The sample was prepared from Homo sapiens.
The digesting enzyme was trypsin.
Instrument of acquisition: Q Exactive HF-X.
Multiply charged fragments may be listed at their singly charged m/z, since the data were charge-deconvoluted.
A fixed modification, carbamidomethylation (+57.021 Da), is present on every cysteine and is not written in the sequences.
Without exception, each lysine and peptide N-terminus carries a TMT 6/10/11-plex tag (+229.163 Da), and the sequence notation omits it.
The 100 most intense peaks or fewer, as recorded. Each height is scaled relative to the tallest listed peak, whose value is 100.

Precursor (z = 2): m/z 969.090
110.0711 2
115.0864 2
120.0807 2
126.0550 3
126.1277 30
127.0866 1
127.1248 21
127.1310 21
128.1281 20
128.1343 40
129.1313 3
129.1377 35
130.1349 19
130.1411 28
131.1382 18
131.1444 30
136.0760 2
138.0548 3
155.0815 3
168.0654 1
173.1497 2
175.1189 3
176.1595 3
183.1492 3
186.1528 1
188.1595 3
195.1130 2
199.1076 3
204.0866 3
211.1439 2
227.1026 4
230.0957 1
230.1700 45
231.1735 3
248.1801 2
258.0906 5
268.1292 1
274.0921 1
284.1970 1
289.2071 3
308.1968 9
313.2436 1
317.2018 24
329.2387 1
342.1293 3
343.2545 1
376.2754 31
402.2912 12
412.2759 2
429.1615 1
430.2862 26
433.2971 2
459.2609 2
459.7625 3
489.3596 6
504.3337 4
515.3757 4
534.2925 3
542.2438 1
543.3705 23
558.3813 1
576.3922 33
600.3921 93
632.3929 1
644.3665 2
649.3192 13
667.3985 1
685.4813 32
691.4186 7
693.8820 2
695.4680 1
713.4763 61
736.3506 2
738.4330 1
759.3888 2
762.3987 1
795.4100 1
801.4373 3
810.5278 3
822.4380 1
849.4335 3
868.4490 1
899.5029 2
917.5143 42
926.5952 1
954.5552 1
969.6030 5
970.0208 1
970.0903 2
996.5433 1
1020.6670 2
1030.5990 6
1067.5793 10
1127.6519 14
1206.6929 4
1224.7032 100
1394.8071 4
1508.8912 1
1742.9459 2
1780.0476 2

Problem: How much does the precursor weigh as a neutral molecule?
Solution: 1936.165 Da [(m/z − 1.00728) × 2].

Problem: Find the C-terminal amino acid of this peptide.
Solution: The residue is lysine (K).

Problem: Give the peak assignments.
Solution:
376.2754,y1 +K
489.3596,y2 +I
576.3922,y3 +S
691.4186,y4 +D
917.5143,y6 +PE
1030.5990,y7 +L
1127.6519,y8 +P
1224.7032,y9 +P
1394.8071,y11 +GL
317.2018,b1 +S
430.2862,b2 +I
543.3705,b3 +L
600.3921,b4 +G
713.4763,b5 +L
810.5278,b6 +P
1020.6670,b8 +PL
558.3813,y3-H2O
899.5029,y6-H2O
1206.6929,y9-H2O
412.2759,b2-H2O
695.4680,b5-H2O
289.2071,a1
402.2912,a2
515.3757,a3
685.4813,a5
183.1492,int LP-CO
195.1130,int PP
199.1076,int PE-CO
211.1439,int LP
227.1026,int PE
284.1970,int ILG
308.1968,int LPP
342.1293,int PED
429.1615,int PEDS
534.2925,int PPLPE
542.2438,int PEDSI
649.3192,int PPLPED
230.1700,tag ion
126.1277,reporter ion
127.1248,reporter ion
127.1310,reporter ion
128.1281,reporter ion
128.1343,reporter ion
129.1313,reporter ion
129.1377,reporter ion
130.1349,reporter ion
130.1411,reporter ion
131.1382,reporter ion
131.1444,reporter ion
231.1735,tag ion M+1

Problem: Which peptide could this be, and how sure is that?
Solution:
  SILGLPPLPEDSIK (0.99)

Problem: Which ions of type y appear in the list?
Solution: y1, y2, y3, y4, y6, y7, y8, y9 and y11.

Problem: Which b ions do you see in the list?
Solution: b1, b2, b3, b4, b5, b6 and b8.

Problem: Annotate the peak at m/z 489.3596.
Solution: m/z 489.3596, ion y2, the last 2 residues (IK), charge 1+.